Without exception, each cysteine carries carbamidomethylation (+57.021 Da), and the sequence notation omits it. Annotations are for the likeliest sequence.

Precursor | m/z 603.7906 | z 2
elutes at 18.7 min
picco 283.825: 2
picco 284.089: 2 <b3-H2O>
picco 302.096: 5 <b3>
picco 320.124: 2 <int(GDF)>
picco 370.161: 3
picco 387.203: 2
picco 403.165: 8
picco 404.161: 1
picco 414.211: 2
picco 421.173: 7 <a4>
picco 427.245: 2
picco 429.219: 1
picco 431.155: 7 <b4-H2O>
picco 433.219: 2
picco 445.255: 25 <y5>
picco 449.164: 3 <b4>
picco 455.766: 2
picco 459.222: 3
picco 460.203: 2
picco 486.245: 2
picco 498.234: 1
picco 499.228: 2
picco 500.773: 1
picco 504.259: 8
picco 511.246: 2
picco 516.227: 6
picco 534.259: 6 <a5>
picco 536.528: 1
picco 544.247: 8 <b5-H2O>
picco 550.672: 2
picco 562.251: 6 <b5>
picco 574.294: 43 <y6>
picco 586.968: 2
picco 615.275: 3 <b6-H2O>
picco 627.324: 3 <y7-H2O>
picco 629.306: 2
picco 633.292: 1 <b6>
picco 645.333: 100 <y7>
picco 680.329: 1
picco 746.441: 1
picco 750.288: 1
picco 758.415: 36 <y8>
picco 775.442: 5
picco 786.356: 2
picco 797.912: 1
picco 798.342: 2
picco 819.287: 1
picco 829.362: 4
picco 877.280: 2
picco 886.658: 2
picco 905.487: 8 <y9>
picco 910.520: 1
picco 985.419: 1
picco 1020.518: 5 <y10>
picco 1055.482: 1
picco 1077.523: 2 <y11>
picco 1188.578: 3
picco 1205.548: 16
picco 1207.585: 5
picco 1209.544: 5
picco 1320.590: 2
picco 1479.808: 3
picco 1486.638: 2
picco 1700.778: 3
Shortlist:
1. EGDFLAEGGGVR (0.99)
Molecular formula: C51H79N15O19 | Theoretical neutral mass: 1205.5677 Da | Precursor mass error: -0.8 ppm | Intensity explained: 69% | Cleavages seen: 7 of 11 | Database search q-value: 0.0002 | Organism: Homo sapiens | Neutral mass: 1205.567 Da | Order not fixed by the main ion series: G8-R12

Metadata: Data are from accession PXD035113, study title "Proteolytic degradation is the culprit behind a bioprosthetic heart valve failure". In terms of species, the sample is from Homo sapiens. The proteins underwent trypsin digestion. Acquisition was done on maXis.